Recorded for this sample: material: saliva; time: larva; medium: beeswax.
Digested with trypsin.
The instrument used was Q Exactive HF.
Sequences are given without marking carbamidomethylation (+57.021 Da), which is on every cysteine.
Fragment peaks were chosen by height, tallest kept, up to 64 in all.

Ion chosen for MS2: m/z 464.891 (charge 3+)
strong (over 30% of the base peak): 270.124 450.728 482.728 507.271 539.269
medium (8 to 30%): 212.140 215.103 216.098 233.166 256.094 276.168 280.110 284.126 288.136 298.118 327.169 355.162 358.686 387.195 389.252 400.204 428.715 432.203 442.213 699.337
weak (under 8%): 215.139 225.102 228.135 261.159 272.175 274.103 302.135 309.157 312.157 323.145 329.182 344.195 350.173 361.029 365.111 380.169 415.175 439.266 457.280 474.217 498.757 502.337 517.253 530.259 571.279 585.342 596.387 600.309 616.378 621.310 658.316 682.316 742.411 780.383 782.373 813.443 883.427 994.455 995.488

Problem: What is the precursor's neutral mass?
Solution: Applying (m/z − 1.00728) × 3 yields 1391.651 Da.

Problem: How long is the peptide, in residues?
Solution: It contains 10 residues.

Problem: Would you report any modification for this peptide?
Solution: Yes, record oxidation on M5.

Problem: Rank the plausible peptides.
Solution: EWITM(ox)QRPCR (very strong, 99%)

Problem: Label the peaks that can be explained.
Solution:
a2: 288.136
b2-H2O: 298.118
y5-NH3^2: 350.173
y5^2: 358.686
y3-NH3: 415.175
y3: 432.203
y7-CH4SO^2: 450.728
y7-NH3^2: 474.217
y7^2: 482.728
y8-CH4SO^2: 507.271
b4: 530.259
y8^2: 539.269
y4-NH3: 571.279
y5-NH3: 699.337

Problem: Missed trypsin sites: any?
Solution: No missed cleavages.

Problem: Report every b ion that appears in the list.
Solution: b4.